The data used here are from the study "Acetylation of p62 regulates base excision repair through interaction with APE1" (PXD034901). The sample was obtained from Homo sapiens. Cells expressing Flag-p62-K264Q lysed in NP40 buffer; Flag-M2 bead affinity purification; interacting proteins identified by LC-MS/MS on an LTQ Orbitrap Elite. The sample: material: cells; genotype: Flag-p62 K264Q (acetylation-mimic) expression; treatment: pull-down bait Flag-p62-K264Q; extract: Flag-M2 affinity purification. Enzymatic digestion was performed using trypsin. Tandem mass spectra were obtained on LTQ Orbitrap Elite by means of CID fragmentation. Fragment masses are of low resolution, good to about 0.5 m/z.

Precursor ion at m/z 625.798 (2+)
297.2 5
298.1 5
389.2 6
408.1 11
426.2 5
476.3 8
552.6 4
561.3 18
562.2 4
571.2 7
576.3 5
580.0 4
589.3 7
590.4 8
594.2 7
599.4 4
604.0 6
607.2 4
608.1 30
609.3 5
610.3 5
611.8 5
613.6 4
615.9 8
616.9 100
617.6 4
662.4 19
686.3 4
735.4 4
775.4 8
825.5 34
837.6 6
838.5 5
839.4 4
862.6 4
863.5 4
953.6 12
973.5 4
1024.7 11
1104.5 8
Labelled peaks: [(389.2, "y3"), (426.2, "b4"), (476.3, "y4"), (561.3, "y10²⁺ or a5"), (571.2, "b5-H2O"), (589.3, "b5"), (616.9, "precursor-H2O²⁺"), (662.4, "y6"), (775.4, "b7"), (825.5, "y7"), (953.6, "y8"), (973.5, "b9-H2O"), (1024.7, "y9"), (1104.5, "b10")]
Assignment: (+27.99)-TPAQYDASELK
Probability: 0.80
Not ruled out: T(+27.99)PAQYDASELK (0.05)